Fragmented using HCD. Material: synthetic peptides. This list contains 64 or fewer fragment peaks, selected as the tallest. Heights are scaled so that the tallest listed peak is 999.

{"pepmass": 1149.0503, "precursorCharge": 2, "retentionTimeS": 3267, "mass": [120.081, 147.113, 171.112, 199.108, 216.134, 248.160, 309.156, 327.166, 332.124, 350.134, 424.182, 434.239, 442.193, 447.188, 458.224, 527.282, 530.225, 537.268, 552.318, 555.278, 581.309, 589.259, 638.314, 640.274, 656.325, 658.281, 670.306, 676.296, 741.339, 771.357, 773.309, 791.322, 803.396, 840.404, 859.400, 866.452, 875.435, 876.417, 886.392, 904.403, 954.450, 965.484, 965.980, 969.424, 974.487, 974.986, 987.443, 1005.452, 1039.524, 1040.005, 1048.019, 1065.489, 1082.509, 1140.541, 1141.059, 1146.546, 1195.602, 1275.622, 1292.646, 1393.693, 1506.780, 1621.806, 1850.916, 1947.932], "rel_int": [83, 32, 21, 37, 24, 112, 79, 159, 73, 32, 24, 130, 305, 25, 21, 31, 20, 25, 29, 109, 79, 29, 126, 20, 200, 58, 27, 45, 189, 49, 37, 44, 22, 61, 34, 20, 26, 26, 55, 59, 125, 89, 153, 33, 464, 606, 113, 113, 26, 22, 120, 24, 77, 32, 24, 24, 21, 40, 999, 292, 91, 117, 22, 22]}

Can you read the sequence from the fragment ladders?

With a charge of 2+, the precursor at m/z 1149.0503 amounts to 2296.086 Da as a neutral molecule.

Start at 19.018 (water plus a proton) and follow the y series from the C-terminus:
y1 147.113: +128.095 = K
y2 248.160: +101.047 = T
y3 434.239: +186.079 = W
y4 581.309: +147.070 = F
y5 741.339: +160.030 = C(+57.02)
y6 840.404: +99.065 = V
y7 954.450: +114.046 = N
y8 1082.509: +128.059 = Q
y9 1195.602: +113.093 = L/I
y10 1292.646: +97.044 = P
y11 1393.693: +101.047 = T
y12 1506.780: +113.087 = L/I
y13 1621.806: +115.026 = D
y15 1850.916: +229.110 = a mass that would fit Q + T
From the last y ion to the intact peptide (MH+): 446.18 = unidentified residues

b series | from N-terminus | start H+ (1.007):
b(n) 350.134: +349.127 = a mass that would fit W + Y
b(n) 447.188: +97.054 = P
b(n) 676.296: +229.108 = a mass that would fit Q + T
b(n) 791.322: +115.026 = D
b(n) 904.403: +113.081 = L/I
b(n) 1005.452: +101.049 = T

Putting the steps together: [349.127]P[229.108]DLTPLQNVC(cam)FWTK. This is not a full sequence. L stands for leucine or isoleucine, which have the same mass.

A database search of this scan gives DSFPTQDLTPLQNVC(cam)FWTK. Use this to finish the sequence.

349.127: DSF, 349.127 by calculation
229.108: TQ, 229.106 by calculation
The whole peptide comes to 2296.083 Da, against 2296.086 measured.

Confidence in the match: very high, 99%
Ion assignments: 120.081 [imm(F)], 147.113 [y(1)+], 171.112 [int. PT-CO], 199.108 [int. PT], 248.160 [y(2)+], 309.156 [int. PTQ-H2O], 327.166 [int. PTQ], 332.124 [b(3)-H2O+], 350.134 [b(3)+], 434.239 [y(3)+], 442.193 [int. PTQD], 447.188 [b(4)+], 458.224 [int. TQDL], 530.225 [b(5)-H2O+], 552.318 [int. PLQNV], 555.278 [int. PTQDL], 581.309 [y(4)+], 638.314 [y(10)-NH3++], 656.325 [int. PTQDLT], 658.281 [b(6)-H2O+], 676.296 [b(6)+], 741.339 [y(5)+], 773.309 [b(7)-H2O+], 791.322 [b(7)+], 840.404 [y(6)+], 875.435 [y(14)++], 886.392 [b(8)-H2O+], 904.403 [b(8)+], 954.450 [y(7)+], 965.484 [y(16)-H2O++], 965.980 [y(16)-NH3++], 974.487 [y(16)++], 974.986 [y(16)++ 13C], 987.443 [b(9)-H2O+], 1005.452 [b(9)+], 1048.019 [y(17)++], 1065.489 [y(8)-NH3+], 1082.509 [y(8)+], 1140.541 [precursor-NH3++], 1195.602 [y(9)+], 1275.622 [y(10)-NH3+], 1292.646 [y(10)+], 1393.693 [y(11)+], 1506.780 [y(12)+], 1621.806 [y(13)+], 1850.916 [y(15)+]